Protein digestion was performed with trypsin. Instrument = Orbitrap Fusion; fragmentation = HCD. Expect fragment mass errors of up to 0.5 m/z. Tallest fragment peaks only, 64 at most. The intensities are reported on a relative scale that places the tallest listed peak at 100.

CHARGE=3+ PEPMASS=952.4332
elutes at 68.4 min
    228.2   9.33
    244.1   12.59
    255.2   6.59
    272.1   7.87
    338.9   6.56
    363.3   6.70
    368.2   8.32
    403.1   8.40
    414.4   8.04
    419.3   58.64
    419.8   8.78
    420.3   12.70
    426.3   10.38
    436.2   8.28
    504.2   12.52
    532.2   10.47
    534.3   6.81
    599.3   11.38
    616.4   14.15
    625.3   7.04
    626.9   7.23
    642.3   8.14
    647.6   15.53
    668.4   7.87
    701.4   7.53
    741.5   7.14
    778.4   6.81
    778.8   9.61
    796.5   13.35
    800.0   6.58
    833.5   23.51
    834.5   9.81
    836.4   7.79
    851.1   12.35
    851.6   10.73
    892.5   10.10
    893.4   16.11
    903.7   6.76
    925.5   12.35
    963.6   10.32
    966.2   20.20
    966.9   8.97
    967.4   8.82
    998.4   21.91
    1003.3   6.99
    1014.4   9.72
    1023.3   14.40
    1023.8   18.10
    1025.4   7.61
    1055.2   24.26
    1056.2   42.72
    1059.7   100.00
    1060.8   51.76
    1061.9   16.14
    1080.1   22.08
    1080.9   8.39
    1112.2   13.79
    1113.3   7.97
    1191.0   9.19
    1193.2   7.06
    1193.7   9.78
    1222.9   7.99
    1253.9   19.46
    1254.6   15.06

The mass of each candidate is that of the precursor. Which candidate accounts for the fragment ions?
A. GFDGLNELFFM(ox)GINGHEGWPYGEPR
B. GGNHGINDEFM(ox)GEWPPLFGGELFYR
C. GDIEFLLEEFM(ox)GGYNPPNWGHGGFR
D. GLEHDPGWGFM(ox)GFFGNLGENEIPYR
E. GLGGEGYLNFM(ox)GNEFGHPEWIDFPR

E
Matched b and y ion counts: 2 for A, 2 for B, 3 for C, 3 for D and 14 for E.

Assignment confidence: 99%
Matched peaks: [(228.2, "b3"), (255.2, "y2-NH3"), (414.4, "b5"), (419.3, "y3"), (534.3, "y4"), (616.4, "b7-H2O"), (647.6, "y5"), (741.5, "y18^3+"), (833.5, "y6"), (834.5, "y6 iso1"), (851.1, "y14^2+"), (998.4, "y16^2+"), (1003.3, "b19-H2O^2+"), (1055.2, "y17^2+"), (1059.7, "y8"), (1060.8, "y8 iso1"), (1193.2, "y19^2+"), (1253.9, "y10")]